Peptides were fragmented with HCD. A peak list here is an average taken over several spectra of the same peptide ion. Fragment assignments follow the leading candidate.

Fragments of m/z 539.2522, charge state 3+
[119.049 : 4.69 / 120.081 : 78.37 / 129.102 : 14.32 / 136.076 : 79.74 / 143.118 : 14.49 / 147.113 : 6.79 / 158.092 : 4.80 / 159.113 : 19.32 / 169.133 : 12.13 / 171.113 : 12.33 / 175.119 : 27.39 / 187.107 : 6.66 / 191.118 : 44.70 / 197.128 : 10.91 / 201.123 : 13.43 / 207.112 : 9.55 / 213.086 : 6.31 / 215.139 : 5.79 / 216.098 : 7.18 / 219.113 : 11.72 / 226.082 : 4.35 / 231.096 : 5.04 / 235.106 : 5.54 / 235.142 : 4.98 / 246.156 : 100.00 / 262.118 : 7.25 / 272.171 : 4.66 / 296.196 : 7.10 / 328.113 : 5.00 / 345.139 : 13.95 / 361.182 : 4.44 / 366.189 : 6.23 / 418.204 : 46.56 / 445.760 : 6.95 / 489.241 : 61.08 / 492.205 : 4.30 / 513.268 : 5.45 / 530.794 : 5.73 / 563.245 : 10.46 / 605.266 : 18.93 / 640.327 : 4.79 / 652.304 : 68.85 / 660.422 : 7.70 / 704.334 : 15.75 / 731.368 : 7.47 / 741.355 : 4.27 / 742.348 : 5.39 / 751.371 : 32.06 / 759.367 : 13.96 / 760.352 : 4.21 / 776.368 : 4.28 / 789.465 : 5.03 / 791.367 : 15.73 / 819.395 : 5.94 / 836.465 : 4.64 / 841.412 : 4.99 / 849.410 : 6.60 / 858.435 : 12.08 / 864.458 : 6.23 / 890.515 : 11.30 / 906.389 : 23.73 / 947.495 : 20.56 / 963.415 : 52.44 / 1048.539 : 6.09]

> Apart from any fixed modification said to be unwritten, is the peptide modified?
Yes - oxidation on M5 and acetylation on T6.

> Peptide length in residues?
It has 14 residues.

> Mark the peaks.
y1 +R = 175.12, y2 +A = 246.16, y3 +D = 361.18, y4 +G = 418.20, y5 +A = 489.24, y6 +Y = 652.30, y7 +V = 751.37, y8 +L = 864.46, b2 +AF = 219.11, y1-NH3 = 158.09, a2 = 191.12, internal YA-CO = 207.11, internal YA = 235.11, internal FN = 262.12, immonium F = 120.08, immonium Y = 136.08

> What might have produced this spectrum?
AFNEM(+15.99)T(+42.01)LVYAGDAR, confident